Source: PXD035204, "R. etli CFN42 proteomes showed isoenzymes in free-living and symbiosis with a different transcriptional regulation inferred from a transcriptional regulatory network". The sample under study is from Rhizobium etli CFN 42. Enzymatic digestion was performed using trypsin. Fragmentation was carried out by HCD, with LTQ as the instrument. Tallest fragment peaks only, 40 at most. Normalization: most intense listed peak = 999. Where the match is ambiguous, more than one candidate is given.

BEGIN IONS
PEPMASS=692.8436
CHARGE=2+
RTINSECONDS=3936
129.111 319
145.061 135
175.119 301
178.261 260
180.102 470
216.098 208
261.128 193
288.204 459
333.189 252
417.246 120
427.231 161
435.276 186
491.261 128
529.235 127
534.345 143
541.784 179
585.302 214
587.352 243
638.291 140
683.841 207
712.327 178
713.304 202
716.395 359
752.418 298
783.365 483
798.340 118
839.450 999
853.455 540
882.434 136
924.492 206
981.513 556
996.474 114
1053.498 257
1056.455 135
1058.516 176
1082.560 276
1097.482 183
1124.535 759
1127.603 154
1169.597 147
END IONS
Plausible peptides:
1. SGASTGAHEAVELR - 99%
Modifications: none
Chemical formula: C56H93N19O22
Cleavages seen: 11 of 13
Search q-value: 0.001
Organism: Rhizobium etli
Measured neutral mass: 1383.673 Da
Assigned peaks: 981.51 is y9+ | 853.46 is y7+ | 288.20 is y2+ | 716.40 is y6+ | 175.12 is y1+ | 1082.56 is y10+ | 587.35 is y5+ | 585.30 is y11++ | 216.10 is b3+ | 683.84 is precursor-H2O++ | 924.49 is y8+ | 1097.48 is b12+ | 541.78 is y10++ | 427.23 is y7++ | 1169.60 is y11+ | 145.06 is b2+ | 491.26 is y9++ | 417.25 is y3+ | 798.34 is b9+